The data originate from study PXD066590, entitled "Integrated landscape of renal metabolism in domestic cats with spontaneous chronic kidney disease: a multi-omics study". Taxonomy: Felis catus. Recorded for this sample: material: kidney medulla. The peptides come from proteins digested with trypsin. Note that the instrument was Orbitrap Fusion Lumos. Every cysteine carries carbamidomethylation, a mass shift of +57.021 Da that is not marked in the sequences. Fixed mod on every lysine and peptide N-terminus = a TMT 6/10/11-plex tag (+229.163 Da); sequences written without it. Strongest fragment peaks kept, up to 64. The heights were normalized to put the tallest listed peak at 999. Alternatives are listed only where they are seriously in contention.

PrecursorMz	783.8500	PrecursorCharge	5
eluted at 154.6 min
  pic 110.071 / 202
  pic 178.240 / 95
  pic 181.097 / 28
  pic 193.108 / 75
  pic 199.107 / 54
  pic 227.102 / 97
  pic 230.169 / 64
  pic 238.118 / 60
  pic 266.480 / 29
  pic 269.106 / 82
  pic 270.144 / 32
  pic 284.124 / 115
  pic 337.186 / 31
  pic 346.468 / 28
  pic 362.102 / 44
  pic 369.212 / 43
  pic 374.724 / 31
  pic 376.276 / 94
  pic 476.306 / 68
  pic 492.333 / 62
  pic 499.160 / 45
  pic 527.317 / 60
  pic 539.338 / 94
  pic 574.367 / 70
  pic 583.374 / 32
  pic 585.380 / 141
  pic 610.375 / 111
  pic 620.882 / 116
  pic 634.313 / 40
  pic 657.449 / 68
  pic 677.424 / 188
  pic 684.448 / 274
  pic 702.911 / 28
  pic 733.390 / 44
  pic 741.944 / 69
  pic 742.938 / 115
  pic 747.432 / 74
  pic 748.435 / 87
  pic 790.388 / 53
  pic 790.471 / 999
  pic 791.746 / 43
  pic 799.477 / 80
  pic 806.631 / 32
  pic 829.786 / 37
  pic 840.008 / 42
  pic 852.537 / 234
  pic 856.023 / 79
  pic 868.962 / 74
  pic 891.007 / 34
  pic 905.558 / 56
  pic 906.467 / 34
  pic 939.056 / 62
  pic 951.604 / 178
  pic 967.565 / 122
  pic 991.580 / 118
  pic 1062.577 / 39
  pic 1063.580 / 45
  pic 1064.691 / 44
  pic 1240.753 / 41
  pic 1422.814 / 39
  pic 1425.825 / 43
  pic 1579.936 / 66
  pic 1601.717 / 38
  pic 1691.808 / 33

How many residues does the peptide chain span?
Number of residues: 33.

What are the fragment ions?
- 376.28: y1
- 657.45: y4
- 492.33: y7++
- 1240.75: y10
- 620.88: y10++
- 677.42: y11++
- 741.94: y12++
- 1579.94: y13
- 790.47: y13++
- 527.32: y13+++
- 840.01: y14++
- 939.06: y16++
- 967.57: y17++
- 585.38: b3
- 684.45: b4
- 852.54: b6
- 951.60: b7
- 1064.69: b8
- 181.10: int PT-H2O
- 199.11: int PT
- 227.10: int PE
- 284.12: int PEG
- 369.21: int LGPT
- 230.17: whole tag

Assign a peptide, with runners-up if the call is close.
LLEVPAVLTEQYPEGLGPTVPELGAEGLRPLAK
Assignment confidence: secure

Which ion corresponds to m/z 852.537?
The peak at m/z 852.537 is the ion b6, which here means the first 6 residues (LLEVPA), charge 1+.